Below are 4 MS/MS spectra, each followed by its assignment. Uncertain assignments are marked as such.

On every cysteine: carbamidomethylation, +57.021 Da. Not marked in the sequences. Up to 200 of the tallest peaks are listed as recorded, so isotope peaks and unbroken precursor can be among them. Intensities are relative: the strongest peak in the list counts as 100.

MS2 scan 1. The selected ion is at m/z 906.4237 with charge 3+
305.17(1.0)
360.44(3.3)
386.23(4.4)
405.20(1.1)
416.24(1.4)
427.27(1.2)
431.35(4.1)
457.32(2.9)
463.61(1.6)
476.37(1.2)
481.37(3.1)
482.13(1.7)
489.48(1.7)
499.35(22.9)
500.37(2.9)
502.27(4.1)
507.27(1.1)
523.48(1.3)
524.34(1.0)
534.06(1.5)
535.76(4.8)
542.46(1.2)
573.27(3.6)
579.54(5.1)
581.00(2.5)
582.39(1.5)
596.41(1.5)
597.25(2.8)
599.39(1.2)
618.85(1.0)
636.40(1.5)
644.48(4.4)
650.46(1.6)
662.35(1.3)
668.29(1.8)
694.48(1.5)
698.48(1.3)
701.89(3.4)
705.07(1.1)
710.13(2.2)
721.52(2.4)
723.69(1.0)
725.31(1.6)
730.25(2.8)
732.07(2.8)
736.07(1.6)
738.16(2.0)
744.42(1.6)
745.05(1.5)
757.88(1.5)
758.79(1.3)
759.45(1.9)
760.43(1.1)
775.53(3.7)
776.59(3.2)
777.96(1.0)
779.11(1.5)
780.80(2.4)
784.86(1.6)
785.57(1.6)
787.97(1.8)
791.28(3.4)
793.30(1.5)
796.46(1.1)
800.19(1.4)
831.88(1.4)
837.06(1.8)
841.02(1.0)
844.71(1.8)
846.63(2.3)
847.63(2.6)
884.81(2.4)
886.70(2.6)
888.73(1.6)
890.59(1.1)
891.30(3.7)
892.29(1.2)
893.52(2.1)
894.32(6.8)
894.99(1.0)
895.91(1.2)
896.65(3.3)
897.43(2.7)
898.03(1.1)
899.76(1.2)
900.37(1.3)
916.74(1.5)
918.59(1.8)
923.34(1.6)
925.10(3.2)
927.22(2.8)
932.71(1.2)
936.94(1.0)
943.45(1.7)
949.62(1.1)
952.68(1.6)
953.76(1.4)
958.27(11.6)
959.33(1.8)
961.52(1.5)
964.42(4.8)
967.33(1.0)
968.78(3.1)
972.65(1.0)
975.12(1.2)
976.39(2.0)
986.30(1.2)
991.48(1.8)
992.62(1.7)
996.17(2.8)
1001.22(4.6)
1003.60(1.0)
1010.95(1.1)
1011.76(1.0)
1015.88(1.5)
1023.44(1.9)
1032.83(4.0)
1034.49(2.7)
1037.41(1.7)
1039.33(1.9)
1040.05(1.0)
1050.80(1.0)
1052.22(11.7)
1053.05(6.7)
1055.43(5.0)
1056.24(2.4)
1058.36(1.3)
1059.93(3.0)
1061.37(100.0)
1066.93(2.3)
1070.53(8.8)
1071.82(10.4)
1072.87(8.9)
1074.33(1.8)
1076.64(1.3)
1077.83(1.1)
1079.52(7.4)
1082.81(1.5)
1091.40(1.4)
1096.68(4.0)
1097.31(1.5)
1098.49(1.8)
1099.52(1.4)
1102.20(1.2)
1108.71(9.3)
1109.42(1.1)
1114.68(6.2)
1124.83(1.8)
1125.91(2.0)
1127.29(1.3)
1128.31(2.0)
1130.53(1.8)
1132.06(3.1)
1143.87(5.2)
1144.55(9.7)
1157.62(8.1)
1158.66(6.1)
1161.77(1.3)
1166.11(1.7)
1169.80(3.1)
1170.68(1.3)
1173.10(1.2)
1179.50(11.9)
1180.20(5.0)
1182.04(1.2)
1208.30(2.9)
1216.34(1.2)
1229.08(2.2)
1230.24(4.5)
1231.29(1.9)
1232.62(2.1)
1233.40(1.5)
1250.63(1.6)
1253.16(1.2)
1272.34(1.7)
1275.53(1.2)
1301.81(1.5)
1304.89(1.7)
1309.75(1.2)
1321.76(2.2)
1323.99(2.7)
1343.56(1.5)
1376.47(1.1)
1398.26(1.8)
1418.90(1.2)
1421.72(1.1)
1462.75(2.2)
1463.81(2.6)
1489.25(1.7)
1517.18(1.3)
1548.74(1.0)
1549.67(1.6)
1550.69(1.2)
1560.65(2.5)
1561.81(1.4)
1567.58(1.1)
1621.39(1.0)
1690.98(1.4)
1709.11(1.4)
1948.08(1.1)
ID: LS(+79.97)TSGAPPPILSGCAASPEEAAAAAGQR, probability 0.40; LSTS(+79.97)GAPPPILSGCAASPEEAAAAAGQR, probability 0.35; LST(+79.97)SGAPPPILSGCAASPEEAAAAAGQR, probability 0.20
Too few site-determining ions to place the modification firmly.
Precursor neutral mass: 2716.249 Da
Peak identities, assuming the first:
ion	m/z
y3	360.44
y4	431.35
b6-H3PO4	499.35
b6-H3PO4 M+1	500.37
y5	502.27
y6	573.27
b6	597.25
y7	644.48
b14++	710.13
b16-H3PO4++	732.07
b17-H3PO4++	775.53
b8	791.28
y22-H2O++	1052.22
y22++	1061.37
y11	1070.53
b23++	1108.71
b11	1114.68
y12	1157.62
y12 M+1	1158.66
b25++	1179.50
b26++	1208.30
b16-H3PO4	1462.75
b16	1560.65
b16 M+1	1561.81

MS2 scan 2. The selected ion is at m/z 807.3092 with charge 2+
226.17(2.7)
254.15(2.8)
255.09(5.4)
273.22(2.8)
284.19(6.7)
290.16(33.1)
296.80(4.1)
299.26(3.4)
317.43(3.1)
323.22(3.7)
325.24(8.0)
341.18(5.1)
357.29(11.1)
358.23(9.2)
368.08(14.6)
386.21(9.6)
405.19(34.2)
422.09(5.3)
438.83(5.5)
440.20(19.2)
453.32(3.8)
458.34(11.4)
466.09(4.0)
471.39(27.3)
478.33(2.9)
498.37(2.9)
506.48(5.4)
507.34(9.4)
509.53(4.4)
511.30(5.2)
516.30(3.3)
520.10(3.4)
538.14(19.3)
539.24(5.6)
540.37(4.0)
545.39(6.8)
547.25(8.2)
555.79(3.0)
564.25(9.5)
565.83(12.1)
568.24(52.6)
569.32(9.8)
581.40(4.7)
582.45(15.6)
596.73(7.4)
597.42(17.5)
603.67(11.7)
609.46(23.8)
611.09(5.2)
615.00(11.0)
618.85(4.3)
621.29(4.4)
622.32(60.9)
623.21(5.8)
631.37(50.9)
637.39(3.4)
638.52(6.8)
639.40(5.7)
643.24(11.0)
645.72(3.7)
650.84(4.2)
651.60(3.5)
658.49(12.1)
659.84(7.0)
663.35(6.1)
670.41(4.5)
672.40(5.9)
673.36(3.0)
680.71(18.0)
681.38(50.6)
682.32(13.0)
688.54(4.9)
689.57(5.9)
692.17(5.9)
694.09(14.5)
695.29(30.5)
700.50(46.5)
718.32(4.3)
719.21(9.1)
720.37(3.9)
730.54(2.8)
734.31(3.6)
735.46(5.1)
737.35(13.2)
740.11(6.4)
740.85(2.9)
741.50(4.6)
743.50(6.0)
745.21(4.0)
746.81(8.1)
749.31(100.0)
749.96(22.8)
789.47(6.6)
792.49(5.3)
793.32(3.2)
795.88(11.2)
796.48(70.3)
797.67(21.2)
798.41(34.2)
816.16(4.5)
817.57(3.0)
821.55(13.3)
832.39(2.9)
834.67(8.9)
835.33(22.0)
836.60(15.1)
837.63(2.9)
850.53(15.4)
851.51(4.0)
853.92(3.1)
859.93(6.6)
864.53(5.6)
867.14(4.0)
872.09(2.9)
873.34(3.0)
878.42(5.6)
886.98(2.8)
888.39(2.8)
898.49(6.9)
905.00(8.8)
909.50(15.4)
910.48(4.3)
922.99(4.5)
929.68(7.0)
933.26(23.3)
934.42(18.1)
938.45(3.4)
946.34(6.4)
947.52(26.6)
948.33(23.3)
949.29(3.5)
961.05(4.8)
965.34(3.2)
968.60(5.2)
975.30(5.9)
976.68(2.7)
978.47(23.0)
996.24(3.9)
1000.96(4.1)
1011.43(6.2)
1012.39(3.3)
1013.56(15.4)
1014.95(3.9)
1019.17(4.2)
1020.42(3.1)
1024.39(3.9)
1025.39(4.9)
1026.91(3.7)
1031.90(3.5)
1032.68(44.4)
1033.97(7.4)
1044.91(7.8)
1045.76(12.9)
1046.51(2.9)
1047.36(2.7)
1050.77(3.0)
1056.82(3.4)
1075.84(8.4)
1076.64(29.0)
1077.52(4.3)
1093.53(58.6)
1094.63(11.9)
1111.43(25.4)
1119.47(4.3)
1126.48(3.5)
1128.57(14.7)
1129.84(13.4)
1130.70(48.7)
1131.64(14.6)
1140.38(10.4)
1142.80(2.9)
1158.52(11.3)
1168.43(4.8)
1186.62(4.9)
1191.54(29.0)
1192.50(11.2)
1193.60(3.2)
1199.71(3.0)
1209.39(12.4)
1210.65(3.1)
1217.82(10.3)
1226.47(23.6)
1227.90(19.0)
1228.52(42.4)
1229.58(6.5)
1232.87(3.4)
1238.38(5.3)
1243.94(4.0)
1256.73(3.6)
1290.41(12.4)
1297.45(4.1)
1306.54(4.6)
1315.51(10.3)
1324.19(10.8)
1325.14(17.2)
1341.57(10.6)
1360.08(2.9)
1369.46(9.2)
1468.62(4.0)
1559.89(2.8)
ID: VGS(+79.97)VDS(+79.97)LDLYDDR, probability 0.99
Formula: C61H98N16O31P2
Precursor error: -1.3 ppm
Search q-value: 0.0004
Precursor neutral mass: 1612.604 Da
Residues whose order the peaks leave open: V1-V4, D12-R13
Peak identities:
ion	m/z
b3-H3PO4	226.17
y2	290.16
b4-H3PO4	325.24
y3	405.19
b5-H3PO4	440.20
b5	538.14
b5 M+1	539.24
y9-H3PO4++	547.25
y4	568.24
y4 M+1	569.32
y5-H2O	663.35
y5	681.38
y5 M+1	682.32
y6	796.48
y6 M+1	797.67
parent-H2O++	798.41
b8-H3PO4	835.33
y7	909.50
y7 M+1	910.48
b8	933.26
y8-H3PO4	978.47
y9-H3PO4	1093.53
y9-H3PO4 M+1	1094.63
b10-H3PO4	1111.43
y9	1191.54
b10	1209.39
b11-H3PO4	1226.47
b11-H2O	1306.54
b12-H3PO4	1341.57

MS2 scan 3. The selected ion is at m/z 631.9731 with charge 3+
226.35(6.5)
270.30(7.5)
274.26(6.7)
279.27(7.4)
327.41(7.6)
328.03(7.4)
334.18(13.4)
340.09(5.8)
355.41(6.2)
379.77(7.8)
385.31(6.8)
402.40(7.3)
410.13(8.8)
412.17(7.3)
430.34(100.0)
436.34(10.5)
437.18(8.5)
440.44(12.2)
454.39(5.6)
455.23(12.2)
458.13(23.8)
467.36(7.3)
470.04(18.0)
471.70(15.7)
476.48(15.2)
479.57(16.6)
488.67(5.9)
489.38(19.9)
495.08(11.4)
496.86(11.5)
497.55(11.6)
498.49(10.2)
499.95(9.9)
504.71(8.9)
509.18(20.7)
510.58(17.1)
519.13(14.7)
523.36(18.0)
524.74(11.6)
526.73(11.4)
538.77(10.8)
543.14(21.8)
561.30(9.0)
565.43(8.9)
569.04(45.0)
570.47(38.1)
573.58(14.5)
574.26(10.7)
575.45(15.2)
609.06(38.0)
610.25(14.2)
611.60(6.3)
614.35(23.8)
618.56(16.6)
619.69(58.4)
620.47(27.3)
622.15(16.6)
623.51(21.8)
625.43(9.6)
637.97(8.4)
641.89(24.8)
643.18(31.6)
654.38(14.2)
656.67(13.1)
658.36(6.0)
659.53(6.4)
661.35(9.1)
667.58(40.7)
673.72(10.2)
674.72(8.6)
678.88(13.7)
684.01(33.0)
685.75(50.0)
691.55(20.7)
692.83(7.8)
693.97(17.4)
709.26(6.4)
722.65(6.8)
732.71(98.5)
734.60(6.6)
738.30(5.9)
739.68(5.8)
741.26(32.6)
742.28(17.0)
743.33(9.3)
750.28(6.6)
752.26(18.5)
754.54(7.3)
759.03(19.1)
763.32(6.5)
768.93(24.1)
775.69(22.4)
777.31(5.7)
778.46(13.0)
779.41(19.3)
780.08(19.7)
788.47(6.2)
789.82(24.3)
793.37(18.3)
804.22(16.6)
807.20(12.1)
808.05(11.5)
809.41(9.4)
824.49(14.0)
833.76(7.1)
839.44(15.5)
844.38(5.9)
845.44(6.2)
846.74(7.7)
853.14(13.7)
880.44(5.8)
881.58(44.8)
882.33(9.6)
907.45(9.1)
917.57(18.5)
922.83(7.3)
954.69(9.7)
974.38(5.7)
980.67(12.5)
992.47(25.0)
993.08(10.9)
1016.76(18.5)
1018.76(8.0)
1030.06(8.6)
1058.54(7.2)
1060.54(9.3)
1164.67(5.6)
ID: S(+79.97)LQSLPSGGAAGSSALPSAR, probability 0.60; SLQS(+79.97)LPSGGAAGSSALPSAR, probability 0.25
Too few site-determining ions to place the modification firmly.
Precursor neutral mass: 1892.897 Da
Peak identities, assuming the first:
ion	m/z
y4-H2O	412.17
y4	430.34
b12-H3PO4++	504.71
y5	543.14
b5	609.06
b5 M+1	610.25
y6	614.35
y15++	643.18
b16-H3PO4++	684.01
b16++	732.71
b8-H3PO4	752.26
y8	788.47
b7	793.37
b9-H3PO4	809.41
y9	845.44
b10-H3PO4	880.44
b9	907.45

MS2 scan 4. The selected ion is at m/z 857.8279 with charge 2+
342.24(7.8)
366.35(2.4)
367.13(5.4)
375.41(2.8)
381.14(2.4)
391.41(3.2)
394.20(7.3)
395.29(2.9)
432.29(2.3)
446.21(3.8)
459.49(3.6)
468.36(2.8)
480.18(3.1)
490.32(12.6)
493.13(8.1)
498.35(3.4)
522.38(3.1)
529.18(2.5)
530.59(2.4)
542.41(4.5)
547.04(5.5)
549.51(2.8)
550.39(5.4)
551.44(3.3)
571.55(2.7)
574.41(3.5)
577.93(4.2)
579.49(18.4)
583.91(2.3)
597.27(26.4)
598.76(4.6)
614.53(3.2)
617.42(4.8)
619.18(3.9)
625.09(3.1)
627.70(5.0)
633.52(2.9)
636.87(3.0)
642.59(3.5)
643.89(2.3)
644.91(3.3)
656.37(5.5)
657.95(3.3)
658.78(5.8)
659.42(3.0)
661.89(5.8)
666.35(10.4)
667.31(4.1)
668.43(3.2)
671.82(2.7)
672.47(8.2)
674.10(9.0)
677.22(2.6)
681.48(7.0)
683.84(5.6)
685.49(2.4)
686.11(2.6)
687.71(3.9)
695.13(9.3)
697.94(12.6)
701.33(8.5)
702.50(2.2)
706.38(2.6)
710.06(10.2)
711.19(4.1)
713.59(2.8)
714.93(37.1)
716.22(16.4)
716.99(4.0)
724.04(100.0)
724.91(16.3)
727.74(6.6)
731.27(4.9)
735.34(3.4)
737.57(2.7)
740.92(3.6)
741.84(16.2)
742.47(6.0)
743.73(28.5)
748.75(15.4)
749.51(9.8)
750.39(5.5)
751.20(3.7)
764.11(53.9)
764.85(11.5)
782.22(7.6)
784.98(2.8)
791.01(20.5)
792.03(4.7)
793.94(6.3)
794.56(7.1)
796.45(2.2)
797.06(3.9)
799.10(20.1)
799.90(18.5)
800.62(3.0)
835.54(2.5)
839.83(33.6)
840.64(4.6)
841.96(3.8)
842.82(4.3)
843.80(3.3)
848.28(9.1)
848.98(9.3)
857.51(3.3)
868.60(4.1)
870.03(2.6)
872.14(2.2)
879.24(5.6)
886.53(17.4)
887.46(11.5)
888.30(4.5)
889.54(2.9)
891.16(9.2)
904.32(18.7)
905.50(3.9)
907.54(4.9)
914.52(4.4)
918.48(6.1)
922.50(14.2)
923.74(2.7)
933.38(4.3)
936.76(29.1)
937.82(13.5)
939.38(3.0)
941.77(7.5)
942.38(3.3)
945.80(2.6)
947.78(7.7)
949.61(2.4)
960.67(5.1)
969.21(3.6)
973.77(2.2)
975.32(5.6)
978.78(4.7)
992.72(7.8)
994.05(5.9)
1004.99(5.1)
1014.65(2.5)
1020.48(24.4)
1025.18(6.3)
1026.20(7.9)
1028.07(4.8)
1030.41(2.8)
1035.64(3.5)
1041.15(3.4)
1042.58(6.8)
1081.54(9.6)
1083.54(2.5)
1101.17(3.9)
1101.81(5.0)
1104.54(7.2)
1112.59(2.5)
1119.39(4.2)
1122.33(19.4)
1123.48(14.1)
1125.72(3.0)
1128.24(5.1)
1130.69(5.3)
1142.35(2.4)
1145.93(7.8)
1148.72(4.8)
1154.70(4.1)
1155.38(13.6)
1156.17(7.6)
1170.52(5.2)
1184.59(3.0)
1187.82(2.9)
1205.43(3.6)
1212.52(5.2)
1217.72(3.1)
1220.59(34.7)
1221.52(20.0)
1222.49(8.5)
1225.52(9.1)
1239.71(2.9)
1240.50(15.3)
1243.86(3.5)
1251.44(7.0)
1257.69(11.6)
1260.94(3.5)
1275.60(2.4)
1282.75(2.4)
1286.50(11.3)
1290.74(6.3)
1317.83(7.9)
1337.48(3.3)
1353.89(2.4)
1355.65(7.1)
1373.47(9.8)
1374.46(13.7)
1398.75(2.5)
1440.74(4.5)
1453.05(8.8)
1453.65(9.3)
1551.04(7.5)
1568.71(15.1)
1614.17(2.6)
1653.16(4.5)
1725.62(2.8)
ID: DLLSS(+79.97)VSS(+79.97)M(+15.99)EDLDK, probability 0.45; DLLS(+79.97)SVSS(+79.97)M(+15.99)EDLDK, probability 0.30; DLLSS(+79.97)VS(+79.97)SM(+15.99)EDLDK, probability 0.10; DLLS(+79.97)SVS(+79.97)SM(+15.99)EDLDK, probability 0.10
Too few site-determining ions to place the modification firmly.
Precursor neutral mass: 1713.641 Da
Peak identities, assuming the first:
ion	m/z
b3	342.24
y4	490.32
b5-H3PO4	498.35
b6-H3PO4	597.27
b6-H2O	677.22
b6 or y12-H3PO4++	695.13
y12++	743.73
parent-H2O++	848.98
y8-H3PO4	922.50
y7	933.38
y8	1020.48
y9	1119.39
b10	1225.52
y11-H3PO4	1275.60
y10	1286.50
y11	1373.47
b12	1453.65
b13	1568.71

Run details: The enzyme used for digestion was trypsin. The data come from LTQ Orbitrap. Fragments were measured at unit resolution, so match them within 0.5 m/z.